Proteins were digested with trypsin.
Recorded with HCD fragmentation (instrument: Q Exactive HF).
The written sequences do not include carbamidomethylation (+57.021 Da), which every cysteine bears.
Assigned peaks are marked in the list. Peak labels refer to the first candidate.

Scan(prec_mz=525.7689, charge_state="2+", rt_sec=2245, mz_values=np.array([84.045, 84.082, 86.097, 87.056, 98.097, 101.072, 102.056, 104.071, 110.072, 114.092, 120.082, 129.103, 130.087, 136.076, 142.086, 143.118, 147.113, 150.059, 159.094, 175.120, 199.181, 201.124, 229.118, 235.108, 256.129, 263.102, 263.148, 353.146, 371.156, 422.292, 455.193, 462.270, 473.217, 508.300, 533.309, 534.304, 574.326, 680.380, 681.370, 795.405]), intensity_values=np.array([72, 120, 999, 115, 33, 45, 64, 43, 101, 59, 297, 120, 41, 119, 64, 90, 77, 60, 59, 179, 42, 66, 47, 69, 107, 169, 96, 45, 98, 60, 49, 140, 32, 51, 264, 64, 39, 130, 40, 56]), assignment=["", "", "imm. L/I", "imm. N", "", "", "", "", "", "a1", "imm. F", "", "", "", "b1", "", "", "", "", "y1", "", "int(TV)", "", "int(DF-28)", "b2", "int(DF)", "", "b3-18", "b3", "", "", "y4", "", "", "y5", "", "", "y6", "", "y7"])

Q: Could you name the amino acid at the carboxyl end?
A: R, that is, arginine.

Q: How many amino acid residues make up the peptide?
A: Residue count: 9.

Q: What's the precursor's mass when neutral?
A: 1049.523 Da, the result of (m/z minus 1.00728) times 2.

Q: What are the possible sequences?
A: (+27.99)-LNDFASTVR [85%]

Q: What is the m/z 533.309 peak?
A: m/z 533.309 is identified as y5, representing the last 5 residues (ASTVR), charge 1+.

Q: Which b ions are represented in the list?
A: b1, b2 and b3.